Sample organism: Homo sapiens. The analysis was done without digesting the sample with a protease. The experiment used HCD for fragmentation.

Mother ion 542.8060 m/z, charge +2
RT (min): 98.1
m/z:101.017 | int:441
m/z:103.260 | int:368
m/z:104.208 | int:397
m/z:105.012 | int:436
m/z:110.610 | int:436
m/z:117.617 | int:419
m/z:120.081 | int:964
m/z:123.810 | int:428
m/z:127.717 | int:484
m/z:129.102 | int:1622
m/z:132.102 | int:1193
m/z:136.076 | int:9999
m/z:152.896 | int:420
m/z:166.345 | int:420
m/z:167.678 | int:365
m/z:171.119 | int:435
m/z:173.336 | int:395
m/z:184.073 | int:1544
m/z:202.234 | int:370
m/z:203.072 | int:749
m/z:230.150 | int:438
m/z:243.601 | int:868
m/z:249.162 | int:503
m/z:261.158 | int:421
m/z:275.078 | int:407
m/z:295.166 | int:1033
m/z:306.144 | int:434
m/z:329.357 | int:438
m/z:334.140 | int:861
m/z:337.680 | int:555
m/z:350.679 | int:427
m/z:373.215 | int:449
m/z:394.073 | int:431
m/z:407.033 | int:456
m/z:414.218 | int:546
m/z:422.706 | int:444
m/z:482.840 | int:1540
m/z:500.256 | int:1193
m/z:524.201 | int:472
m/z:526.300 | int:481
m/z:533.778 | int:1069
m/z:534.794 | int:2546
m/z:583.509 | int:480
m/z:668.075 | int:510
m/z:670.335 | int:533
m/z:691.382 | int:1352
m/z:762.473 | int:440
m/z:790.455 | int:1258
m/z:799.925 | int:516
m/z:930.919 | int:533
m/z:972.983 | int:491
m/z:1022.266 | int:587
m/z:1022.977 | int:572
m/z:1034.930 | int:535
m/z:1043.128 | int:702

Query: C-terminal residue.
Leucine or isoleucine [L/I].

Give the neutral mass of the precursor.
The expression (m/z − 1.00728) × 2 evaluates to 1083.597 Da.

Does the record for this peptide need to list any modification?
No.

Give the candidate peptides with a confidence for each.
{"KTKGFEVYL": 0.99}

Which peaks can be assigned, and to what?
immonium Y 136.08, b_6 691.38, b_7 790.46, y_1 132.10, y_2 295.17, immonium F 120.08, int(GFE) 334.14, b_6-NH3^2+ 337.68, y_5 670.34, b_2 230.15

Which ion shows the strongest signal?
Identity of m/z 136.076: immonium Y - the immonium ion of tyrosine.